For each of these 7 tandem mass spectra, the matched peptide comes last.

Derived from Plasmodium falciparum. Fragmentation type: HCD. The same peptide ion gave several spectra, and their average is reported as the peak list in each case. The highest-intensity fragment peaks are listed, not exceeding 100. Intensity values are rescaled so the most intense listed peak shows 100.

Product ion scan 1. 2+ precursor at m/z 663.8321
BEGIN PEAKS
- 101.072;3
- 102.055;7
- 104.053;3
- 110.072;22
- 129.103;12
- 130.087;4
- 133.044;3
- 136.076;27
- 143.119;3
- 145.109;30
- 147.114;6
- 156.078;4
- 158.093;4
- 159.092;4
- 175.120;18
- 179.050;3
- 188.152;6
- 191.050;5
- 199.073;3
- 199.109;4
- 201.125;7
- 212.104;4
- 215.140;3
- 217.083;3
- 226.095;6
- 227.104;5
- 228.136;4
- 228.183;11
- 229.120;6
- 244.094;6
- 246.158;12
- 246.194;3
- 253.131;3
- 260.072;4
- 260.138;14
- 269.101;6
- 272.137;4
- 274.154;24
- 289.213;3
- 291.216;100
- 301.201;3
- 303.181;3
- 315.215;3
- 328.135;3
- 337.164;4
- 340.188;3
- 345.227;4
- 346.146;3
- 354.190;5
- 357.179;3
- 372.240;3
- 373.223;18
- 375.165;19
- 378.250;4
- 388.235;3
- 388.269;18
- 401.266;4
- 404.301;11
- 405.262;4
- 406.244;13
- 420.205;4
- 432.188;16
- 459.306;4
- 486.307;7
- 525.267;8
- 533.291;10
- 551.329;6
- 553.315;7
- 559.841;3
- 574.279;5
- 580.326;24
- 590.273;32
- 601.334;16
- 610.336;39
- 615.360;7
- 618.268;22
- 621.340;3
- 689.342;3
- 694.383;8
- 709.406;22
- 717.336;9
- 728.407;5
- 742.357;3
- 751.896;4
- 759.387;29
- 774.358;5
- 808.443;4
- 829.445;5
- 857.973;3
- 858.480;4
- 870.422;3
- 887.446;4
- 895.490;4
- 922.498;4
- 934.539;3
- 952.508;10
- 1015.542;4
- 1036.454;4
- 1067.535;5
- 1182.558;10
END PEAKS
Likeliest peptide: (itraq4)-DDGWVGFDK(itraq4)
Estimated confidence: 0.99
Alternative assignments: none
Molecular formula: C55[13C]6H87N13[15N]2O18
Peak annotations:
  145.109 cleaved tag
  159.092 imm W
  260.138 b1
  291.216 y1
  375.165 b2
  388.235 y2-H2O
  406.244 y2
  432.188 b3
  525.267 y8-H2O^2
  553.315 y3
  590.273 a4
  610.336 y4
  618.268 b4
  689.342 a5
  709.406 y5
  717.336 b5
  774.358 b6
  895.490 y6
  952.508 y7
  1036.454 b8
  1067.535 y8

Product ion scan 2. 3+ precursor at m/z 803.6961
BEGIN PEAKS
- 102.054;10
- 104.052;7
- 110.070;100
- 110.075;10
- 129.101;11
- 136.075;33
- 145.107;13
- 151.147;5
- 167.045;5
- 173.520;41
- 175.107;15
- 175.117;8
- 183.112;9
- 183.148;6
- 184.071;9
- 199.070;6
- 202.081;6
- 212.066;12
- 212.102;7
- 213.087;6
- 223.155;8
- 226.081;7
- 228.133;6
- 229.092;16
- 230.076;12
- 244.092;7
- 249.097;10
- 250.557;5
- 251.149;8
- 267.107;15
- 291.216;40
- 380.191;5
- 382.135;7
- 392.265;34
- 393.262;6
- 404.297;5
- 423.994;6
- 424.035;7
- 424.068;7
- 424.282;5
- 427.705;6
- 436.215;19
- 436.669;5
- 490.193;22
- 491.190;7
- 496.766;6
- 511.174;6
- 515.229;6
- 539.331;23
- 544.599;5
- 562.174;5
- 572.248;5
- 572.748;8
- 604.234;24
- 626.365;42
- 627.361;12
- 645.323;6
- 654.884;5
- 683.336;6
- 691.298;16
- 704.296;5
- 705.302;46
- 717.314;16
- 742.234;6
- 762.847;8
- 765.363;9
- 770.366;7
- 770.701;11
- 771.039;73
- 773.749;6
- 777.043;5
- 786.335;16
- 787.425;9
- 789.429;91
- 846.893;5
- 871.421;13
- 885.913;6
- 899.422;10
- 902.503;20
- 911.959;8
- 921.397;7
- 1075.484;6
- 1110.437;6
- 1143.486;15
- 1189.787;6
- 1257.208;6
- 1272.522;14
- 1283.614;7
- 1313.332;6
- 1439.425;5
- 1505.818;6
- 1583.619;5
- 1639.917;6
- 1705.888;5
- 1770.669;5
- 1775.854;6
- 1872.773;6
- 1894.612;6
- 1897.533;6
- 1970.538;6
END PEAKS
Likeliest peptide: (itraq4)-DDDNIS(ph)IEDEHIYSFTK(itraq4)
Estimated confidence: 0.99
Alternative assignments: none
Molecular formula: C96[13C]6H154N23[15N]2O40P
Peak annotations:
  102.054 imm E
  110.070 imm H
  136.075 imm Y
  145.107 cleaved tag
  202.081 internal-DN-CO
  223.155 internal-HI-CO
  228.133 internal-NI
  230.076 internal-DN
  249.097 internal-EH-H2O
  251.149 internal-HI
  267.107 internal-EH
  291.216 y1
  380.191 internal-EHI
  382.135 internal-DEH
  392.265 y2
  393.262 y2 iso1
  490.193 b3
  491.190 b3 iso1
  511.174 internal-EDEH
  539.331 y3
  604.234 b4
  626.365 y4
  627.361 y4 iso1
  705.302 b11-H3PO4^2
  717.314 b5
  771.039 p-H3PO4^3
  786.335 b6-H3PO4
  789.429 y5
  846.893 y12^2
  899.422 b7-H3PO4
  902.503 y6
  1075.484 y16^2
  1143.486 b9-H3PO4
  1272.522 b10-H3PO4

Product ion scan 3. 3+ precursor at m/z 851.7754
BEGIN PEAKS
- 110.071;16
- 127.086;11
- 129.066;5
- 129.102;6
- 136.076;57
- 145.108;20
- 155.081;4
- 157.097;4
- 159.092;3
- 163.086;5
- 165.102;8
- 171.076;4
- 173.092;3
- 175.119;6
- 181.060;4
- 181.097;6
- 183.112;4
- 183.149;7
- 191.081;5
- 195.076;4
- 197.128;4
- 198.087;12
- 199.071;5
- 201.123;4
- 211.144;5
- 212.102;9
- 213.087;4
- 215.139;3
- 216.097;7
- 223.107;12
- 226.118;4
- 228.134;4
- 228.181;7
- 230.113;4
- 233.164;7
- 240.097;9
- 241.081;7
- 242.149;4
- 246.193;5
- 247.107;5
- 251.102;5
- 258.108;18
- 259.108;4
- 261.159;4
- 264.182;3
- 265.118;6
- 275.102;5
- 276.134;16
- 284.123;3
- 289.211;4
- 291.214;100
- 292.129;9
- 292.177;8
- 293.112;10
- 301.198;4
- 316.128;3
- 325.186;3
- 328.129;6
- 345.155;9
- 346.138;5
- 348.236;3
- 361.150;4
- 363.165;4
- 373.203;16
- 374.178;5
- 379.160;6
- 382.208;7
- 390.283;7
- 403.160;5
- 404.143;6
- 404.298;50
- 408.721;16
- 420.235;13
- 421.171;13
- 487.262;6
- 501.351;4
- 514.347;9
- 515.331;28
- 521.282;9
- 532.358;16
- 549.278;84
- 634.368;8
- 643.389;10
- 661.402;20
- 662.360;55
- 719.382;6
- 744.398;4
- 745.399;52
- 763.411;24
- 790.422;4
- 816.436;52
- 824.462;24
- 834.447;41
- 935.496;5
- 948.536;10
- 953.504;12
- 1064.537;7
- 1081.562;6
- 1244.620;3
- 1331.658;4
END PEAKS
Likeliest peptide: (itraq4)-FQEITALFQSYQEYEQLK(itraq4)
Estimated confidence: 0.99
Alternative assignments: none
Molecular formula: C113[13C]6H177N25[15N]2O35
Peak annotations:
  136.076 imm Y
  145.108 cleaved tag
  155.081 internal-TA-H2O
  173.092 internal-TA
  197.128 internal-IT-H2O
  198.087 internal-QS-H2O
  215.139 internal-IT
  216.097 internal-QS
  223.107 internal-SY-CO
  230.113 internal-QE-CO
  233.164 internal-LF-CO
  240.097 internal-QE-H2O
  242.149 internal-QL
  251.102 internal-SY
  258.108 internal-QE
  259.108 internal-QE iso1
  261.159 internal-LF
  264.182 a1
  265.118 internal-EY-CO
  275.102 internal-EY-H2O
  276.134 internal-FQ
  291.214 y1
  292.129 internal-YQ
  292.177 b1
  293.112 internal-EY
  345.155 internal-FQS-H2O
  361.150 internal-QSY-H2O
  363.165 internal-FQS
  379.160 internal-QSY
  403.160 internal-YQE-H2O
  404.298 y2
  420.235 b2
  421.171 internal-YQE
  514.347 y3-H2O
  515.331 y3-NH3
  521.282 a3
  532.358 y3
  549.278 b3
  634.368 a4
  643.389 y4-H2O
  661.402 y4
  662.360 b4
  745.399 b5-H2O
  763.411 b5
  816.436 b6-H2O
  824.462 y5
  834.447 b6
  935.496 y6-H2O
  953.504 y6
  1064.537 y7-NH3
  1081.562 y7
  1244.620 y8
  1331.658 y9

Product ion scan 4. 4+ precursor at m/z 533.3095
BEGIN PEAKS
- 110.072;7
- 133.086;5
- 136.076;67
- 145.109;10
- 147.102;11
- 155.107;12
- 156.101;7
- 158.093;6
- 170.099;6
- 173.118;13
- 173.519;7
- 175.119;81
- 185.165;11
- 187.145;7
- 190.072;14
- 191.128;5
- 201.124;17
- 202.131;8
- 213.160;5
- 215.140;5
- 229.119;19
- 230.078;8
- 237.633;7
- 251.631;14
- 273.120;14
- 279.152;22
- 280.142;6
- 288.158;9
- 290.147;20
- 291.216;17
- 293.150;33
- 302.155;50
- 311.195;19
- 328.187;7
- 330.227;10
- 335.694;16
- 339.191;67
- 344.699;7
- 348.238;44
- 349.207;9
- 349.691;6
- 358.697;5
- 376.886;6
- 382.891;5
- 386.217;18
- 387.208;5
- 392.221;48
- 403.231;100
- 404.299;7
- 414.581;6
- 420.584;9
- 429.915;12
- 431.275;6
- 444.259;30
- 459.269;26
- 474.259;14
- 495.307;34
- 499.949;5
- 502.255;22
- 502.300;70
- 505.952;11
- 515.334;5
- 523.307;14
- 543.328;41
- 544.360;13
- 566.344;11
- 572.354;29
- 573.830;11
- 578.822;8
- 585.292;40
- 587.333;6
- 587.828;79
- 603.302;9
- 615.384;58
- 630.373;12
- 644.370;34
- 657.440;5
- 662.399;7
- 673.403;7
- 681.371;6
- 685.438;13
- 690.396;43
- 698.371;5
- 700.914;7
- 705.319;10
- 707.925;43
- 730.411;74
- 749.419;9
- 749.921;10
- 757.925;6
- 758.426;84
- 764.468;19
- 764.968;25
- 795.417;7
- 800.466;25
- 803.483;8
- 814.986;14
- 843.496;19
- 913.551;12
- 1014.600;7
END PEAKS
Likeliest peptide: (itraq4)-GHYTIGK(itraq4)EIIDLVLDR
Estimated confidence: 0.99
Alternative assignments: none
Molecular formula: C91[13C]6H160N24[15N]2O27
Peak annotations:
  110.072 imm H
  136.076 imm Y
  145.109 cleaved tag
  158.093 y1-NH3
  170.099 b2^2
  175.119 y1
  185.165 internal-LV-CO
  187.145 internal-TI-CO
  201.124 internal-ID-CO
  202.131 b1
  213.160 internal-LV
  215.140 internal-TI
  229.119 internal-ID
  251.631 b3^2
  273.120 y2-NH3
  290.147 y2
  293.150 b4-H2O^2
  302.155 b4^2
  311.195 a2
  328.187 internal-DLV
  330.227 internal-GK(itraq4)
  339.191 b2
  349.207 b7^3
  349.691 b5-H2O^2
  358.697 b5^2
  387.208 b6^2
  392.221 b8^3
  403.231 y3
  429.915 b9^3
  459.269 internal-GK(itraq4)E
  474.259 a3
  502.255 b3
  502.300 y4
  505.952 b11^3
  515.334 internal-K(itraq4)EI
  523.307 b7^2
  544.360 internal-TIGK(itraq4)
  572.354 internal-IGK(itraq4)E
  578.822 b8-H2O^2
  585.292 b4-H2O
  587.828 b8^2
  603.302 b4
  615.384 y5
  644.370 b9^2
  698.371 b5-H2O
  700.914 b10^2
  707.925 y11^2
  730.411 y6
  749.419 b11-H2O^2
  749.921 b11-H2O^2 iso1
  758.426 b11^2
  764.468 y12^2
  764.968 y12^2 iso1
  843.496 y7

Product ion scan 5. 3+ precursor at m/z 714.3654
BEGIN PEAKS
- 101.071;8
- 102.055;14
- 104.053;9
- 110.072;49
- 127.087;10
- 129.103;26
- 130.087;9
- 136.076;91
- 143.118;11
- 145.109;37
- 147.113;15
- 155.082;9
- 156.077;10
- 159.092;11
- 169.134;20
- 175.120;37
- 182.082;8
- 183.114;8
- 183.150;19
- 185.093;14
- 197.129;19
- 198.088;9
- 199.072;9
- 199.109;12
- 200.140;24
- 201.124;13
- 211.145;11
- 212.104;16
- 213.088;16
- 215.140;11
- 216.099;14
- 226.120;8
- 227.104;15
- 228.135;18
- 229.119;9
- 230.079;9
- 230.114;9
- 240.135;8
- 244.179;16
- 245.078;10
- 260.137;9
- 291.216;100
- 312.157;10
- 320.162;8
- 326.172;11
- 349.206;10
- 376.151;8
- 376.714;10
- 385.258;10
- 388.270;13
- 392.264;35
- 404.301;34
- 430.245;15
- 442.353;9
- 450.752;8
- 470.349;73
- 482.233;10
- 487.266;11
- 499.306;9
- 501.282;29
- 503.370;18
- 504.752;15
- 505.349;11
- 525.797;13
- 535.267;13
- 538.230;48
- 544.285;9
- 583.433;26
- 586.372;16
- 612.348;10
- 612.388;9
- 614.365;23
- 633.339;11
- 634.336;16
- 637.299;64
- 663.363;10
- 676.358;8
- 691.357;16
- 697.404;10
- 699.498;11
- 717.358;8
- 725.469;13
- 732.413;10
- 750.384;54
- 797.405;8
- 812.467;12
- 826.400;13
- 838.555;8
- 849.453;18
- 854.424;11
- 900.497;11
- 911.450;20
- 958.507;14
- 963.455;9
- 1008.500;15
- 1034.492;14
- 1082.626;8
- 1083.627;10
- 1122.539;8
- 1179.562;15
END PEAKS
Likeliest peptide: (itraq4)-DYDVIVIGGGPGGYVC(cam)SIR
Estimated confidence: 0.99
Alternative assignments: none
Molecular formula: C92[13C]3H149N24[15N]O29S
Peak annotations:
  136.076 imm Y
  145.109 cleaved tag
  175.120 y1
  212.104 internal-GGP
  228.135 internal-IGG
  260.137 b1
  320.162 internal-GYV
  504.752 y9^2
  535.267 y4
  538.230 b3
  634.336 y5
  637.299 b4
  750.384 b5
  797.405 y6
  849.453 b6
  854.424 y7
  911.450 y8
  1008.500 y9
  1122.539 y11
  1179.562 y12

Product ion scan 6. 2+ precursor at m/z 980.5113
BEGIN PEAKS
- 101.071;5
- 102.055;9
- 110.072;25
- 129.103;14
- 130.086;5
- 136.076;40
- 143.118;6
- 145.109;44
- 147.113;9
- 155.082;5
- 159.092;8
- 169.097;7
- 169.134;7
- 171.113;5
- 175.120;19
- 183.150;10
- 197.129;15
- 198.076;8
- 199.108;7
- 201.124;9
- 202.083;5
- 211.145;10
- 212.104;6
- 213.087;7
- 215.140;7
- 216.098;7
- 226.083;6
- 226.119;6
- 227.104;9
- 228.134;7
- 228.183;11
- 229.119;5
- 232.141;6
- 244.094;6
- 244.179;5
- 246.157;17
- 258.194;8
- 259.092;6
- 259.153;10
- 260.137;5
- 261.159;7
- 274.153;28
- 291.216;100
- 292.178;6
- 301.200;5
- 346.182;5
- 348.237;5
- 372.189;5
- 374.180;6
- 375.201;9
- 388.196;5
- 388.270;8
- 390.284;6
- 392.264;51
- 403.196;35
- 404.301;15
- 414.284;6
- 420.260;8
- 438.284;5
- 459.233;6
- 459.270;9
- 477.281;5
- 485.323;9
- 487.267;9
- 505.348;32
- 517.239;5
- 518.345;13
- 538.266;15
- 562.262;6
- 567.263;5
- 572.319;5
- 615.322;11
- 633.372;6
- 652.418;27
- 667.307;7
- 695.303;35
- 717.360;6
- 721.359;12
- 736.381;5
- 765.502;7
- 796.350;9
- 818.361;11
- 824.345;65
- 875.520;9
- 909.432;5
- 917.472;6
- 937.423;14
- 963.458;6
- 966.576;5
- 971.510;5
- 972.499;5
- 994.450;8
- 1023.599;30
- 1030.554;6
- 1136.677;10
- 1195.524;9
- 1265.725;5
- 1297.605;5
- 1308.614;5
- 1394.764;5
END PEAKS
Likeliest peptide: (itraq4)-EEYEEIGSNIFLTK(itraq4)
Estimated confidence: 0.99
Alternative assignments: none
Molecular formula: C83[13C]6H138N18[15N]2O29
Peak annotations:
  102.055 imm E
  136.076 imm Y
  143.118 internal-IG-CO
  145.109 cleaved tag
  171.113 internal-IG
  197.129 internal-LT-H2O
  202.083 internal-SN
  215.140 internal-LT
  228.134 internal-NI
  246.157 a1
  259.092 internal-EE
  261.159 internal-IF
  274.153 b1
  291.216 y1
  372.189 internal-IGSN
  375.201 a2
  392.264 y2
  403.196 b2
  505.348 y3
  538.266 a3
  633.372 y10^2
  652.418 y4
  667.307 a4
  695.303 b4
  765.502 y5
  796.350 a5
  824.345 b5
  909.432 a6
  937.423 b6
  966.576 y7
  971.510 p-H2O^2
  994.450 b7
  1023.599 y8
  1136.677 y9
  1195.524 b9
  1265.725 y10
  1308.614 b10
  1394.764 y11

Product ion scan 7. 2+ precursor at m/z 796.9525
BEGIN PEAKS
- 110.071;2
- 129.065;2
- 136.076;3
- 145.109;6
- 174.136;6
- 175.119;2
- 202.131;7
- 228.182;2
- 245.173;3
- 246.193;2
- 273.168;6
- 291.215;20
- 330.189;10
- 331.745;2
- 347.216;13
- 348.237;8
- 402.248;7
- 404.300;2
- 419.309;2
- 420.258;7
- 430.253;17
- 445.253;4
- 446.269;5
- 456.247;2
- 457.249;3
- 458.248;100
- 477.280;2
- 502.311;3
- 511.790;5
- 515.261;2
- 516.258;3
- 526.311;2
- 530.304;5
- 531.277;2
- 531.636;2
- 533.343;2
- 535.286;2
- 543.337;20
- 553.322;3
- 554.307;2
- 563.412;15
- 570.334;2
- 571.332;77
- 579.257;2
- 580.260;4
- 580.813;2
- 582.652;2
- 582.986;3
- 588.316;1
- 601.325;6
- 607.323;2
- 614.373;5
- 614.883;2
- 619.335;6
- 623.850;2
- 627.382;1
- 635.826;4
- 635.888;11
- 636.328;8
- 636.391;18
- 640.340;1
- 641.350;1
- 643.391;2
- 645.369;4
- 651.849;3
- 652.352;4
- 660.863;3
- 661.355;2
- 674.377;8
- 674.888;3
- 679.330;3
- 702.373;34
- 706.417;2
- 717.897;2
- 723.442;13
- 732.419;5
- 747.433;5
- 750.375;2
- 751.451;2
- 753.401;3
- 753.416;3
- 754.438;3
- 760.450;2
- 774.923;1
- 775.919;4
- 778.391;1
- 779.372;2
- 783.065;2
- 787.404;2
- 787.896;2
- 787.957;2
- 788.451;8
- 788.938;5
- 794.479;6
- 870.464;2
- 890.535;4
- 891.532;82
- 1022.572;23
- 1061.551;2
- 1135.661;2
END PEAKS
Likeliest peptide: (itraq4)-GAGQIMPAC(cam)K(itraq4)K(itraq4)
Estimated confidence: 0.99
Alternative assignments: none
Molecular formula: C60[13C]9H121N18[15N]3O17S2
Peak annotations:
  129.065 internal-AG
  145.109 cleaved tag
  174.136 a1
  202.131 b1
  245.173 a2
  273.168 b2
  291.215 y1
  330.189 b3
  430.253 a4
  446.269 y5^2
  458.248 b4
  511.790 y6^2
  543.337 a5
  553.322 b5-H2O
  554.307 b5-NH3
  563.412 y2
  571.332 b5
  601.325 internal-PAC(cam)K(itraq4)
  623.850 y8-NH3^2
  651.849 b10^2
  652.352 b10^2 iso1
  674.377 a6
  702.373 b6
  706.417 y3-NH3
  723.442 y3
  794.479 y4
  870.464 b8
  891.532 y5
  1022.572 y6
  1135.661 y7